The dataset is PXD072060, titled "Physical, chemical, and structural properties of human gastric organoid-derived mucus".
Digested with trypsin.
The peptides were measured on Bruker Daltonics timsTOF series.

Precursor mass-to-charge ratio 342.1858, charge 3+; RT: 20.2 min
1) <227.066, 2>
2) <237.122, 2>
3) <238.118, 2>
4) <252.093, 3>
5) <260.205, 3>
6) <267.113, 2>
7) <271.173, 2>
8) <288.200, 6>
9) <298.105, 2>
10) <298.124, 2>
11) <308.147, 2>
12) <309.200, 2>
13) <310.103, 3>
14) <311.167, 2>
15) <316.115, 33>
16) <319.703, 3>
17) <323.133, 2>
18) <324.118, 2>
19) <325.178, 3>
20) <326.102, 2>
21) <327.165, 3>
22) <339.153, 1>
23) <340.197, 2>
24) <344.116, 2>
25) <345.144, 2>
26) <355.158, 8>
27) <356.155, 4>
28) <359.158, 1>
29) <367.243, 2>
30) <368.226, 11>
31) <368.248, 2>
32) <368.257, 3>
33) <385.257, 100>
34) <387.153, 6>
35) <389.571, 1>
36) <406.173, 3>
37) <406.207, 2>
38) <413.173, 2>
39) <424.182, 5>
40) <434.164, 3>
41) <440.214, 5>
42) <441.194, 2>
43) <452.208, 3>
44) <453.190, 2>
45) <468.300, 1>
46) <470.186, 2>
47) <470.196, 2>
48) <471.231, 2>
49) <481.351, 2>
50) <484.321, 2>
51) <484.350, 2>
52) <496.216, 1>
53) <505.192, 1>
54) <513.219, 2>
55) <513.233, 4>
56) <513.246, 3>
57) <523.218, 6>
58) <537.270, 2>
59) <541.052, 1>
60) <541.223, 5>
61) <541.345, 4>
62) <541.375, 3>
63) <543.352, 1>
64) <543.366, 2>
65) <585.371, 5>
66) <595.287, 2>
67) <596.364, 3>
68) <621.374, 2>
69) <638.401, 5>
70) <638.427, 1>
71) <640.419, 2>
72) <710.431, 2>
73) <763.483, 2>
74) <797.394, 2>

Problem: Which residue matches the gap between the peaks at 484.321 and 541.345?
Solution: The spacing comes out at 57.024. That corresponds to glycine (G), residue mass 57.021.

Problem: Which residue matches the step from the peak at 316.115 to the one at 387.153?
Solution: Gap 71.038: alanine (A), residue mass 71.037.

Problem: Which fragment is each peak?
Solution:
288.20 → y2 +LR
385.26 → y3 +P
484.32 → y4 +V
541.35 → y5 +G
271.17 → y5(2+)
638.40 → y6 +P
319.70 → y6(2+)
316.12 → b3 +AED
387.15 → b4 +A
541.22 → b6 +PG
367.24 → y3-H2O
368.23 → y3-NH3
621.37 → y6-NH3
298.11 → b3-H2O
523.22 → b6-H2O
359.16 → a4
513.23 → a6

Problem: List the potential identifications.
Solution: AEDAPGVPLR
ID confidence: very high, 99%

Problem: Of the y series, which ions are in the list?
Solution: y2, y3, y4, y5 and y6.

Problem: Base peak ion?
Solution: m/z 385.257 = y3; the last 3 residues (PLR), charge 1+.